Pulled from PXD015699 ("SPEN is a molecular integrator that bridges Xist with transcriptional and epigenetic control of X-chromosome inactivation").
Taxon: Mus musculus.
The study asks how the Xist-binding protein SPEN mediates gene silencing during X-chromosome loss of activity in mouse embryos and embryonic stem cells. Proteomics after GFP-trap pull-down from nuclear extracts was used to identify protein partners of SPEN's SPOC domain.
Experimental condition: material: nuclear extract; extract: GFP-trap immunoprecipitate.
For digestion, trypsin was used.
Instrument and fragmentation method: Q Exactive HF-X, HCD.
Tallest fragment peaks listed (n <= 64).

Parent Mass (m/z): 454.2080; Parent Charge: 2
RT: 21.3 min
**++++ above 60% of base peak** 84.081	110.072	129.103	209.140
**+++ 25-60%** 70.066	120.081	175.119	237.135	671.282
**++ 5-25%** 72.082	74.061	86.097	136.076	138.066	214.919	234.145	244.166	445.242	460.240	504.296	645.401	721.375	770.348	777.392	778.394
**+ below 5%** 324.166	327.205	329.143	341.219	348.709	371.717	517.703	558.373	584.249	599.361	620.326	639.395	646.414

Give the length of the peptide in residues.
7 residues long.

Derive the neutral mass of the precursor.
Using (m/z − 1.00728) × 2, the mass is 906.401 Da.

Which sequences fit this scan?
* HVSMYDR (0.95)

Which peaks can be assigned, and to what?
175.119,y1 +R
584.249,y4 +MYD
671.282,y5 +S
770.348,y6 +V
237.135,b2 +HV
324.166,b3 +S
209.140,a2
72.082,V immonium
110.072,H immonium
136.076,Y immonium